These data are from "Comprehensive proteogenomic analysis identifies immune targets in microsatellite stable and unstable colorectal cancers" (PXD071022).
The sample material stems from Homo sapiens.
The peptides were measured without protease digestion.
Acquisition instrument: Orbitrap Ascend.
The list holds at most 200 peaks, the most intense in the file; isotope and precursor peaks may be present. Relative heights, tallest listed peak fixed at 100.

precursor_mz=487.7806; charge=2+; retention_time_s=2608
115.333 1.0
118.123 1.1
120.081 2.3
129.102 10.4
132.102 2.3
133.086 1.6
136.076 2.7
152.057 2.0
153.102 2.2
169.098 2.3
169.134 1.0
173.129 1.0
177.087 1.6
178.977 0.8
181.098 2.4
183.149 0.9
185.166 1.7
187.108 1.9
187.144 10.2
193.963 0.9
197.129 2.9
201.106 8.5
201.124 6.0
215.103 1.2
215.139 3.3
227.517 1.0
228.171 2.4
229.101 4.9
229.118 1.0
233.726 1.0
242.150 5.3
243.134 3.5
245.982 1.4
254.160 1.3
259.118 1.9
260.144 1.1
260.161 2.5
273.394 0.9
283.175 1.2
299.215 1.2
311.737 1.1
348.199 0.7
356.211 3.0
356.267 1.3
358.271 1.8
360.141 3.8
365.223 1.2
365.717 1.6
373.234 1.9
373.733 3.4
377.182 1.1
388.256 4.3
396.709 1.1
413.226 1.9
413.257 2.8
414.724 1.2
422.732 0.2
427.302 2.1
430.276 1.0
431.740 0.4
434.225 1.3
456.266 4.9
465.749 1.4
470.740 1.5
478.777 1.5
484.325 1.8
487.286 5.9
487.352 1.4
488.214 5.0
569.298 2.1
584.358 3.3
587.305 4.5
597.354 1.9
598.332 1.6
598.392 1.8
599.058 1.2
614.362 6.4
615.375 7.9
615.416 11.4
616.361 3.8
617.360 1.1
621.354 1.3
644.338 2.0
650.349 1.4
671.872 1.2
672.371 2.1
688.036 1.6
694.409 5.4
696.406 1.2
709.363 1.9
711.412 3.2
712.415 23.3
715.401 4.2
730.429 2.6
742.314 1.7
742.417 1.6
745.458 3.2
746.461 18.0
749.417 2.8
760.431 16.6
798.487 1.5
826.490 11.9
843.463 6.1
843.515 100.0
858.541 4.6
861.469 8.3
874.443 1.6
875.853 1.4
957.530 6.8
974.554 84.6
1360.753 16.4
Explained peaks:
* 132.102 = y1+
* 260.161 = y2+
* 388.256 = y3+
* 615.416 = y5+
* 746.461 = y6+
* 373.733 = y6++
* 843.515 = y7+
* 229.101 = b2+
* 360.141 = b3+
* 587.305 = b5+
* 715.401 = b6+
* 843.463 = b7+
* 242.150 = y2-H2O+
* 243.134 = y2-NH3+
* 598.392 = y5-NH3+
* 365.223 = y6-NH3++
* 826.490 = y7-NH3+
* 569.298 = b5-H2O+
* 413.226 = b7-H2O++
* 201.106 = a2+
* 478.777 = precursor-H2O++
* 974.554 = precursor+
* 356.267 = int. KVK
* 456.266 = int. PMKV
* 484.325 = int. KVKQ
* 584.358 = int. PMKVK
* 712.415 = int. PMKVKQ
Call: MPMKVKQL (near certain, 99%)
Mods: none
Molecular formula: C43H79N11O10S2
Error: +1.4 ppm
Matched intensity: 59%
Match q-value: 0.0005
Source protein: Nuclear pore complex protein Nup205 (NUP205, Q92621)
Protein's organism: Homo sapiens
Measured neutral mass: 973.547 Da
Stretches of unproven order: K4-V5